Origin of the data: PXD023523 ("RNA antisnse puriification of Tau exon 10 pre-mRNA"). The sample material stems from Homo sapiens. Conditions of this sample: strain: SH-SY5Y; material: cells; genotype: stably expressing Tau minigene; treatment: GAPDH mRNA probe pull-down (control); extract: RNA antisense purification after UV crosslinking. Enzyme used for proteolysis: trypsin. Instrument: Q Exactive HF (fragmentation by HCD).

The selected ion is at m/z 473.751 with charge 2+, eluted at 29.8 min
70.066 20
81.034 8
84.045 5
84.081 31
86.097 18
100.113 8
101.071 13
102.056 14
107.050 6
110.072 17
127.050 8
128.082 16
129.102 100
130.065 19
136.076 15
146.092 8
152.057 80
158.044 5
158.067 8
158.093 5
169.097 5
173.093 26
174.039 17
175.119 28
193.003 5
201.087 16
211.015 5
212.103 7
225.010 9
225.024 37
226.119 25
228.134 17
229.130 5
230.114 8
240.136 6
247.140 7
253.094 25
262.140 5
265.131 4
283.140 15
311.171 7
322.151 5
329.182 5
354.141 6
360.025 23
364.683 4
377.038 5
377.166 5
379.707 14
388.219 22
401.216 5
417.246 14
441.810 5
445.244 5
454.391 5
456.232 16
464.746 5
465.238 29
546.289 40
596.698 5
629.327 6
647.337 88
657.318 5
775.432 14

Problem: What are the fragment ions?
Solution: 647.34 y5; 546.29 y4; 84.08 immonium K-NH3; 465.24 precursor-NH3++; 175.12 y1; 388.22 y6++; 86.10 immonium L/I; 283.14 b3-NH3; 102.06 immonium E; 417.25 y3; 379.71 y6-NH3++; 775.43 y6; 629.33 y5-H2O; 401.22 b4; 464.75 precursor-H2O++; 84.05 immonium E-H2O; 445.24 y7++; 158.09 y1-NH3

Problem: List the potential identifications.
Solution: {"GNKTELER": "99%"}

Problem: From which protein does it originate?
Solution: Serine/arginine-rich splicing factor 3 (SRSF3, P84103), residues 21 to 28.

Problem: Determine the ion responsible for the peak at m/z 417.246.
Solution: The peak at m/z 417.246 is the ion y3, which here means the last 3 residues (LER), charge 1+.